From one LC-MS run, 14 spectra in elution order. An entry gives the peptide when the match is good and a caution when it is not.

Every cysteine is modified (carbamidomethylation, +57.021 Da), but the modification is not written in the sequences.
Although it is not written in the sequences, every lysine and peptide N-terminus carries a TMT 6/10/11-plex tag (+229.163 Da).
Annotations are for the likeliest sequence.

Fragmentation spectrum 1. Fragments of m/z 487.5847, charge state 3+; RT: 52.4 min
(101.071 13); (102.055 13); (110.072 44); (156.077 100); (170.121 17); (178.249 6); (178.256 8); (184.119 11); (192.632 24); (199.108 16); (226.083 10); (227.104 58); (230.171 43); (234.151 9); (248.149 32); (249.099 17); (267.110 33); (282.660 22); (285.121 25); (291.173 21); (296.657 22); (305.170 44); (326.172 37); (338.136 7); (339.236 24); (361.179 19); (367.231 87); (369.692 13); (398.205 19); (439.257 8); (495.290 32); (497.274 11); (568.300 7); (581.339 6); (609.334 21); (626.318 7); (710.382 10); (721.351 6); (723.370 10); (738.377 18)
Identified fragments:
* 101.071 = Imm-Q
* 102.055 = Imm-E
* 110.072 = Imm-H
* 156.077 = y1
* 184.119 = b1 2+
* 199.108 = int. EP-CO
* 227.104 = int. EP
* 230.171 = tag ion
* 248.149 = b2 2+
* 267.110 = y2-H2O
* 285.121 = y2
* 296.657 = b3-NH3 2+
* 305.170 = b3 2+
* 326.172 = int. PEV
* 339.236 = a1
* 361.179 = b4-NH3 2+
* 367.231 = b1
* 369.692 = b4 2+
* 398.205 = y3
* 439.257 = int. PEVL
* 495.290 = b2
* 497.274 = y4
* 568.300 = int. PEVLE
* 581.339 = a3
* 609.334 = b3
* 626.318 = y5
* 710.382 = a4
* 721.351 = b4-NH3
* 723.370 = y6
* 738.377 = b4
Suggested sequence: HQNEPEVLEH
Estimated confidence: near certain, 99%
Calculated monoisotopic mass: 1459.7258 Da
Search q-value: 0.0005
Source protein: Metal dependent phosphohydrolase (Dhaf_3139, B8G0A1)
Taxon: Desulfitobacterium hafniense
Observed mass: 1459.732 Da

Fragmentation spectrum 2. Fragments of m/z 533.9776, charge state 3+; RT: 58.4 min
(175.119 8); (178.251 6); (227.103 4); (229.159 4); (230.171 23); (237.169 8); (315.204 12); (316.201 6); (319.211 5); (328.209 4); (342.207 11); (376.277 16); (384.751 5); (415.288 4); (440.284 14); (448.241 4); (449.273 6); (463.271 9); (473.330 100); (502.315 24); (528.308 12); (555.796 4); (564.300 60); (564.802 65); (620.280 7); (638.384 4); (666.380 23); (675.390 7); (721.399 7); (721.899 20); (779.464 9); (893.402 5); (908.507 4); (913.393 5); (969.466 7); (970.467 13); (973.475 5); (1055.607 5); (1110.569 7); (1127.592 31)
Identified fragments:
* 227.103 = int. PE
* 229.159 = b2 2+
* 230.171 = tag ion
* 237.169 = y2 2+
* 342.207 = b4 2+
* 376.277 = y1
* 440.284 = b2-NH3
* 463.271 = b6 2+
* 473.330 = y2
* 564.300 = b8 2+
* 564.802 = b8 2+ isotope
* 666.380 = b4-NH3
* 675.390 = y4
* 779.464 = b5-NH3
* 908.507 = b6-NH3
* 1110.569 = b8-NH3
* 1127.592 = b8
Suggested sequence: ARPELESDPK
Estimated confidence: near certain, 99%
Calculated monoisotopic mass: 1598.9034 Da
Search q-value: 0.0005
Source protein: tRNA (guanine-N(7)-)-methyltransferase (trmB, B8G1D7)
Taxon: Desulfitobacterium hafniense
Observed mass: 1598.911 Da

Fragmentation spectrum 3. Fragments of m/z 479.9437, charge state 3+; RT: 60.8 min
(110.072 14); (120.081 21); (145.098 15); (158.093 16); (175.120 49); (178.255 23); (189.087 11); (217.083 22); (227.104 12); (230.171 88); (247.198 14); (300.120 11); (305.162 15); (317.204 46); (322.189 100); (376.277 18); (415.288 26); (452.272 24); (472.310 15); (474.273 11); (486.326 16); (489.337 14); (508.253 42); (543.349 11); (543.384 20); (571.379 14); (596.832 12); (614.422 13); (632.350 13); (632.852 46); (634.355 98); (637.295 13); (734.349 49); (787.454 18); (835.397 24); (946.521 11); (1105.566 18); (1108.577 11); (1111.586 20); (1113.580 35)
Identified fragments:
* 120.081 = Imm-F
* 158.093 = y1-NH3
* 175.120 = y1
* 230.171 = tag ion
* 300.120 = int. P[Oxidation]EG
* 305.162 = y2-NH3
* 322.189 = y2
* 508.253 = y4
* 632.350 = b7 2+
* 637.295 = y5
Suggested sequence: KTP[Oxidation]EGEFR
Estimated confidence: toss-up, 45%
Observed mass: 1436.809 Da

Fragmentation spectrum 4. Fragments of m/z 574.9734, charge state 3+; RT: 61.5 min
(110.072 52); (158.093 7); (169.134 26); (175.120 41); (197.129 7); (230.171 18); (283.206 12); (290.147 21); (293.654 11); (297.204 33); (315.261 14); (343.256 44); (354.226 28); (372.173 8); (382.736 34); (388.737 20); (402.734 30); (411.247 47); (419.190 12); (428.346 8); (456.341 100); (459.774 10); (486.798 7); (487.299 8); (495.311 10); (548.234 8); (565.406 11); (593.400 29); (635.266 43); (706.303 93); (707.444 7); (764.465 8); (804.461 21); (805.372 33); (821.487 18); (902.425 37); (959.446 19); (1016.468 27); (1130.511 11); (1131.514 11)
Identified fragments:
* 110.072 = Imm-H
* 158.093 = y1-NH3
* 169.134 = int. PV-CO
* 175.120 = y1
* 197.129 = int. PV
* 230.171 = tag ion
* 290.147 = y2
* 297.204 = b3 2+
* 315.261 = a1
* 343.256 = b1
* 354.226 = b4 2+
* 382.736 = b5 2+
* 402.734 = b6-NH3 2+
* 411.247 = b6 2+
* 419.190 = y3
* 428.346 = a2
* 456.341 = b2
* 459.774 = b7 2+
* 548.234 = y4
* 565.406 = a3
* 593.400 = b3
* 635.266 = y5
* 706.303 = y6
* 707.444 = b4
* 764.465 = b5
* 804.461 = b6-NH3
* 805.372 = y7
* 821.487 = b6
* 902.425 = y8
* 959.446 = y9
* 1016.468 = y10
* 1130.511 = y11
* 1131.514 = y11 isotope
Suggested sequence: ILHNGGPVASEEDR
Estimated confidence: near certain, 99%
Calculated monoisotopic mass: 1721.8900 Da
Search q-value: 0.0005
Source protein: PF06940 domain protein (Dhaf_2589, B8FVA7)
Taxon: Desulfitobacterium hafniense
Observed mass: 1721.898 Da

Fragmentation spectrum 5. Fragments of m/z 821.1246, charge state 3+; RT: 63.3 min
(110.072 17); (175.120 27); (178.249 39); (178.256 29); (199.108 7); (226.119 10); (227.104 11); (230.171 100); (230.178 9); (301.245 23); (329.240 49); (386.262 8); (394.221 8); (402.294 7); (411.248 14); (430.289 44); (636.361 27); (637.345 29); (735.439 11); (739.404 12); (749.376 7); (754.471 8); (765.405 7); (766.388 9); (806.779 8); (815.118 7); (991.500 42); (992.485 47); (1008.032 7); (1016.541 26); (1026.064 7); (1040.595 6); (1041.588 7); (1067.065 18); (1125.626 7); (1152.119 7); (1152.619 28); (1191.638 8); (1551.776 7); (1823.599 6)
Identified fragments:
* 110.072 = Imm-H
* 175.120 = y1
* 199.108 = int. TP
* 226.119 = int. PQ
* 227.104 = int. PE
* 230.171 = tag ion
* 301.245 = a1
* 329.240 = b1
* 394.221 = y3-NH3
* 402.294 = a2
* 411.248 = y3
* 430.289 = b2
* 637.345 = y5
* 735.439 = b9 2+
* 739.404 = y10 2+
* 754.471 = b5
* 766.388 = y6
* 815.118 = p-H2O 3+
* 992.485 = y8
* 1008.032 = y15-NH3 2+
* 1016.541 = y15 2+
* 1026.064 = b14 2+
* 1067.065 = y16 2+
Suggested sequence: VTPQVTEQKPEEPQ[Deamidated]HVR
Estimated confidence: very likely, 85%
Runners-up: VTPQVTEQ[Deamidated]KPEEPQHVR [long shot, 10%]
Calculated monoisotopic mass: 2460.3378 Da
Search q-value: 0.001
Source protein: Protein translocase subunit SecA (secA, Q24MT3)
Taxon: Desulfitobacterium hafniense
Observed mass: 2460.352 Da

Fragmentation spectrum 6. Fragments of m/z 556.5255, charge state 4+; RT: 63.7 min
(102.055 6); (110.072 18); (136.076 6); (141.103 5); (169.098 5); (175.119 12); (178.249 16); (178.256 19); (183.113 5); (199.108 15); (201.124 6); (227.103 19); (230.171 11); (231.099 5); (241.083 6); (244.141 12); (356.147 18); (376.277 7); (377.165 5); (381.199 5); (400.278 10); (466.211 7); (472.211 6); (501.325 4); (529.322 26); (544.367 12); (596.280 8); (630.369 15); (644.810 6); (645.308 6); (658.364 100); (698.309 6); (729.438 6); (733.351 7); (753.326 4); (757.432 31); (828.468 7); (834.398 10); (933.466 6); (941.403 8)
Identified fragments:
* 102.055 = Imm-E
* 110.072 = Imm-H
* 141.103 = int. AP-CO
* 169.098 = int. AP
* 175.119 = y1
* 183.113 = int. VT-H2O
* 199.108 = int. PE-CO
* 201.124 = int. VT
* 227.103 = int. PE
* 230.171 = tag ion
* 356.147 = int. PEE
* 377.165 = y5 2+
* 400.278 = b2
* 472.211 = y3
* 501.325 = a3
* 529.322 = b3
* 630.369 = a4
* 658.364 = b4
* 698.309 = y11 2+
* 729.438 = a5
* 753.326 = y5
* 757.432 = b5
* 828.468 = b6
* 941.403 = y7
Suggested sequence: GLEEVAPEEVTSH[Oxidation]QHCR
Estimated confidence: likely, 70%
Observed mass: 2222.073 Da

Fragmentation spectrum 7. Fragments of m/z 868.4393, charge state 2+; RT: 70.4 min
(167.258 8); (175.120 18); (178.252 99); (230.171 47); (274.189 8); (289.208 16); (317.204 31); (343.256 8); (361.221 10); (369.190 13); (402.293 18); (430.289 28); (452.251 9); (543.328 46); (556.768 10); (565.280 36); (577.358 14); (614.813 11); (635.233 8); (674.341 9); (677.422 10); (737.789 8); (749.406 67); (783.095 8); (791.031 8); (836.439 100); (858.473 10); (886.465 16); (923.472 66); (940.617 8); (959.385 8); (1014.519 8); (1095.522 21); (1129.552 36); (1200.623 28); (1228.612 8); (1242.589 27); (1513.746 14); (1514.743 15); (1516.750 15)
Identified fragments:
* 175.120 = y1
* 230.171 = tag ion
* 274.189 = y2
* 289.208 = a1
* 317.204 = b1
* 361.221 = y3
* 402.293 = a2
* 430.289 = b2
* 543.328 = y5-CH4SO
* 556.768 = b8-NH3 2+
* 565.280 = b8 2+
* 577.358 = b3
* 614.813 = b9 2+
* 749.406 = b5
* 836.439 = p-CH4SO 2+
* 858.473 = a6
* 886.465 = b6
* 923.472 = y8-CH4SO
* 1014.519 = b7
* 1095.522 = y10-CH4SO
* 1129.552 = b8
* 1200.623 = a9
* 1228.612 = b9
* 1242.589 = y11-CH4SO
Suggested sequence: SIFGDHQDVM[Oxidation]SVR
Estimated confidence: near certain, 99%
Calculated monoisotopic mass: 1734.8562 Da
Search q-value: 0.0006
Source protein: Pyruvate:ferredoxin oxidoreductase (Dhaf_0054, B8FY18)
Taxon: Desulfitobacterium hafniense
Observed mass: 1734.864 Da

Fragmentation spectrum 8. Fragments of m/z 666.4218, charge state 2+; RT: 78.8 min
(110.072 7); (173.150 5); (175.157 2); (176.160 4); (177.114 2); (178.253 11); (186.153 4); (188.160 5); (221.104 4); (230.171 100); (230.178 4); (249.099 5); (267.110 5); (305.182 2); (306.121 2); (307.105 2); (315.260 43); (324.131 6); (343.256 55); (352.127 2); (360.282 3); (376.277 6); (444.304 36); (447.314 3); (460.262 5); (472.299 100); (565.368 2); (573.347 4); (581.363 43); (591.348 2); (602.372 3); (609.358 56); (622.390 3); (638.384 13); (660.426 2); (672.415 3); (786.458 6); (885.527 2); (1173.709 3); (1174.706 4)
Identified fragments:
* 230.171 = tag ion
* 376.277 = y1
* 447.314 = y2
* 460.262 = b2
* 573.347 = b3
* 660.426 = y4
* 672.415 = b4
* 786.458 = b5
* 885.527 = b6
Suggested sequence: TELVNVAK
Estimated confidence: likely, 80%
Observed mass: 1330.829 Da

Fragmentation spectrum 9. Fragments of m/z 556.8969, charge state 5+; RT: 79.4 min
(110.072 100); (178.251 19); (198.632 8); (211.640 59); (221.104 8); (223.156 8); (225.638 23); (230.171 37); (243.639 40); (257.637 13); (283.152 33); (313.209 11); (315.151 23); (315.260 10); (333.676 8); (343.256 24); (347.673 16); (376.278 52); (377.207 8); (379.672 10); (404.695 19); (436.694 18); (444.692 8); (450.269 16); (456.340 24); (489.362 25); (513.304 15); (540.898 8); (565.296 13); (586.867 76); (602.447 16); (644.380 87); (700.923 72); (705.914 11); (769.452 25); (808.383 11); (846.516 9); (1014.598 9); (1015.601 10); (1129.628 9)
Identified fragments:
* 110.072 = Imm-H
* 230.171 = tag ion
* 376.278 = y1
* 444.692 = b5 2+
* 489.362 = y2
* 513.304 = y11 3+
* 586.867 = y8 2+
* 602.447 = y3
* 644.380 = y9 2+
* 700.923 = y10 2+
* 769.452 = y11 2+
* 846.516 = y5
Suggested sequence: M[Dioxidation]HDENLNQHIDGLRDELIK
Estimated confidence: very likely, 85%
Calculated monoisotopic mass: 2779.4329 Da
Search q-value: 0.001
Source protein: Dipeptidase (Dhaf_2770, B8FX75)
Taxon: Desulfitobacterium hafniense
Observed mass: 2779.448 Da

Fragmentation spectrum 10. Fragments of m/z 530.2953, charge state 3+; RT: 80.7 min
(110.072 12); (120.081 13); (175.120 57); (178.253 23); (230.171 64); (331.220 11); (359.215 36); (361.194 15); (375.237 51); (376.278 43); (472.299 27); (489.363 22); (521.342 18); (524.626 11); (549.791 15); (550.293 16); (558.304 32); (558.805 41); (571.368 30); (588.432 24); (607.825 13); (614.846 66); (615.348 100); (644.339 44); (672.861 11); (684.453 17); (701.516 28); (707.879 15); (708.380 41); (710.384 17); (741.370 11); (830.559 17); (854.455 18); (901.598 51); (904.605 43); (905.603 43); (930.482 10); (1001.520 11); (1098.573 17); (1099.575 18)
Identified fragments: none made
Suggested sequence: not identified
Observed mass: 1587.864 Da

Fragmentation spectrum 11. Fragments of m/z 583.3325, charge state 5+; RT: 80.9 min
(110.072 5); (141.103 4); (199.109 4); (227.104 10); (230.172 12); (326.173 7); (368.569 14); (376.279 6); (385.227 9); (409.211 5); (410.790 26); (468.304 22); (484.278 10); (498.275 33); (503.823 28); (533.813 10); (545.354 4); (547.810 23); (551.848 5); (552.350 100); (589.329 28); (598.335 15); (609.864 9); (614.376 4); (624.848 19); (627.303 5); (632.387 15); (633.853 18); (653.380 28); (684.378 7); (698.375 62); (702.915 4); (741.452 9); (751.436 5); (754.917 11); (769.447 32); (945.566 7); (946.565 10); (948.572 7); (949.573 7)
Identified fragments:
* 110.072 = Imm-H
* 199.109 = int. PQ[Deamidated]-CO
* 227.104 = int. PQ[Deamidated]
* 230.172 = tag ion
* 326.173 = int. PQ[Deamidated]V
* 368.569 = y6 3+
* 376.279 = y1
* 385.227 = b5 2+
* 410.790 = y3 2+
* 468.304 = y4 2+
* 498.275 = b7 2+
* 503.823 = y5 2+
* 545.354 = b3
* 547.810 = b8 2+
* 552.350 = y6 2+
* 589.329 = b9-H2O 2+
* 598.335 = b9 2+
* 609.864 = y7 2+
* 614.376 = b4-H2O
* 624.848 = b10-H2O 2+
* 627.303 = int. PQ[Deamidated]VTAE
* 632.387 = b4
* 633.853 = b10 2+
* 653.380 = y8 2+
* 698.375 = b11 2+
* 702.915 = y9 2+
* 741.452 = a5
* 751.436 = b5-H2O
* 754.917 = b12 2+
* 769.447 = b5
Suggested sequence: LTTSHPQ[Deamidated]VTAELVSDPADSKK
Estimated confidence: very likely, 95%
Calculated monoisotopic mass: 2911.6111 Da
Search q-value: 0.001
Source protein: Putative cell wall binding repeat 2-containing protein (Dhaf_4483, B8FWI6)
Taxon: Desulfitobacterium hafniense
Observed mass: 2911.626 Da

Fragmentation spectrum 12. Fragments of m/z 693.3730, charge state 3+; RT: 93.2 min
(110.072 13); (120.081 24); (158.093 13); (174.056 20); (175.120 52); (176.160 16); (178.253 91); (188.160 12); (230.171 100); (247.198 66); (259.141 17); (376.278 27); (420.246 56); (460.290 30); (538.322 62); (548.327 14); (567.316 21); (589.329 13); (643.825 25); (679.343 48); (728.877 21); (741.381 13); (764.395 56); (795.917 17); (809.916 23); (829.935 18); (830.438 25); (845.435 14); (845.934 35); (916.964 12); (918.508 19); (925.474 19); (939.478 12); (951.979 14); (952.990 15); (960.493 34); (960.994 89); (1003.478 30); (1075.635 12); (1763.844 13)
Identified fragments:
* 120.081 = Imm-F
* 158.093 = y1-NH3
* 175.120 = y1
* 230.171 = tag ion
* 259.141 = y2-NH3
* 420.246 = b1
* 460.290 = y4
* 538.322 = y7 2+
* 567.316 = b2
* 589.329 = y5
* 741.381 = b4
* 809.916 = b9 2+
* 829.935 = y12 2+
* 830.438 = y12 2+ isotope
* 845.435 = b10 2+
* 1003.478 = b6
* 1075.635 = y7
Suggested sequence: W[Trp->Kynurenin]FSSFDKEEALTR
Estimated confidence: very likely, 90%
Calculated monoisotopic mass: 2077.0886 Da
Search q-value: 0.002
Source protein: Transcriptional regulator, XRE family (Dhaf_0242, B8G0P1)
Taxon: Desulfitobacterium hafniense
Observed mass: 2077.097 Da

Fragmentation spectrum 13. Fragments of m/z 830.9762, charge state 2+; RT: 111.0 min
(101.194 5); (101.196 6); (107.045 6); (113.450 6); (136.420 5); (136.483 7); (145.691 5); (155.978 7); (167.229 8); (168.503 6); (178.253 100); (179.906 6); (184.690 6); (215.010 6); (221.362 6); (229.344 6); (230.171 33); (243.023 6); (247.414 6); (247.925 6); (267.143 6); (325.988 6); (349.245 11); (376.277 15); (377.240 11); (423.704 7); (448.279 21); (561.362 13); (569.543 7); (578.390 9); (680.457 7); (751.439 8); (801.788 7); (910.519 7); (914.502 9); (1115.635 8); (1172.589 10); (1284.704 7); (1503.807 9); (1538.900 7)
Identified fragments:
* 230.171 = tag ion
* 349.245 = a1
* 376.277 = y1
* 377.240 = b1
* 448.279 = b2
* 561.362 = b3
* 751.439 = b4
* 910.519 = y5
* 914.502 = b5
* 1172.589 = b7
* 1284.704 = y8
Suggested sequence: FALW[Trp->Kynurenin]YEEIK
Estimated confidence: very likely, 90%
Calculated monoisotopic mass: 1659.9278 Da
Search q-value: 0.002
Source protein: Adenylosuccinate lyase (Dhaf_1473, B8FP00)
Taxon: Desulfitobacterium hafniense
Observed mass: 1659.938 Da

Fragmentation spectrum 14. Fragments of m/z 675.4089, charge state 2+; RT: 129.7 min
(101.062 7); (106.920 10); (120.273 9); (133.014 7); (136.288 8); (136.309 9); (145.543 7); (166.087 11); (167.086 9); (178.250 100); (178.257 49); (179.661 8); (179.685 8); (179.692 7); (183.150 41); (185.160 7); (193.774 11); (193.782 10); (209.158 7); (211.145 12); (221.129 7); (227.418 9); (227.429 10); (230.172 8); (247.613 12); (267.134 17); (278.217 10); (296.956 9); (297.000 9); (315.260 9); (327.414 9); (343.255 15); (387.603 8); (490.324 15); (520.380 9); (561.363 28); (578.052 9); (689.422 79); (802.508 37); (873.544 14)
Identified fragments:
* 166.087 = y1
* 230.172 = tag ion
* 267.134 = y2
* 315.260 = a1
* 343.255 = b1
* 490.324 = b2
* 561.363 = b3
* 689.422 = b4
* 802.508 = b5
* 873.544 = b6
Suggested sequence: IFAQLAPITF
Estimated confidence: near certain, 99%
Calculated monoisotopic mass: 1348.7958 Da
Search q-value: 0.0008
Source protein: Zinc-finger domain-containing protein (Dhaf_1113, B8FZU9)
Taxon: Desulfitobacterium hafniense
Observed mass: 1348.803 Da

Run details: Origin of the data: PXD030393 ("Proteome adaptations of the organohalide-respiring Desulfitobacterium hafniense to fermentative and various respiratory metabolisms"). The biological source of the sample is Desulfitobacterium hafniense DCB-2. The sample: strain: DCB-2; material: cells; extract: OFF-Gel peptide fraction; fraction: 03. Digested with trypsin. The instrument was Orbitrap Fusion Lumos, and the fragmentation method was HCD.